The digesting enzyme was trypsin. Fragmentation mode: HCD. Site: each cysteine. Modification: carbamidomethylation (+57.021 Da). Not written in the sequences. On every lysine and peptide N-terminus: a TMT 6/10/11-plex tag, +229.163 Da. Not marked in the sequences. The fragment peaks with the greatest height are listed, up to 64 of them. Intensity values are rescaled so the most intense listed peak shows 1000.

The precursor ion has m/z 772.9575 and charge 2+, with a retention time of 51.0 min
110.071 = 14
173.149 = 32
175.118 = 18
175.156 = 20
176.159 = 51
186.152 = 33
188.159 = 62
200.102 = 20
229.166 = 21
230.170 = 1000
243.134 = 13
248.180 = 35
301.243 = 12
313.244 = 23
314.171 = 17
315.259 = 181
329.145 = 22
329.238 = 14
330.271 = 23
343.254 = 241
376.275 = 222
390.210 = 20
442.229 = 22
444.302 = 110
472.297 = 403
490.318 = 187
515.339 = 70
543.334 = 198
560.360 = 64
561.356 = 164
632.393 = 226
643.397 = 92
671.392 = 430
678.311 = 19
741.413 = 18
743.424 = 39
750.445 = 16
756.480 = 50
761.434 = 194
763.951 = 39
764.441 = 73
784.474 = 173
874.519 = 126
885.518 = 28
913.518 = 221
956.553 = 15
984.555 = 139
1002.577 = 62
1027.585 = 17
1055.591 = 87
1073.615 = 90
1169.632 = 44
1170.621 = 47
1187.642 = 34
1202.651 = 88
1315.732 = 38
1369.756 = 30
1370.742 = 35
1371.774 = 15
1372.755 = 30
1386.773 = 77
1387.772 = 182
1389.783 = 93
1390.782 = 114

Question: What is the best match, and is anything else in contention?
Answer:
#1 LEAQIEAANK | near certain, 99%

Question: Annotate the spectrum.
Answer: 200.10 int. AQ; 230.17 whole tag; 243.13 int. IE; 314.17 int. IEA; 315.26 a1; 329.15 int. EAQ; 343.25 b1; 376.28 y1; 442.23 int. EAQI; 444.30 a2; 472.30 b2; 490.32 y2; 515.34 a3; 543.33 b3; 561.36 y3; 632.39 y4; 643.40 a4; 671.39 b4; 743.42 y5-18; 756.48 a5; 761.43 y5; 763.95 precursor-18^2+; 764.44 precursor-17^2+; 784.47 b5; 874.52 y6; 885.52 a6; 913.52 b6; 984.56 b7; 1002.58 y7; 1055.59 b8; 1073.62 y8; 1169.63 b9; 1202.65 y9

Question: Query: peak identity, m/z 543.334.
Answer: m/z 543.334 is b3: the first 3 residues (LEA), charge 1+.

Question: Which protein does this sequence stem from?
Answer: Myosin-10 (MYH10, P35580, Homo sapiens), residues 1629 to 1638; number of other genes with the same peptide: 1.

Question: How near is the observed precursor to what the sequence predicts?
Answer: Theoretical m/z = 772.9561, thus error = +1.9 ppm.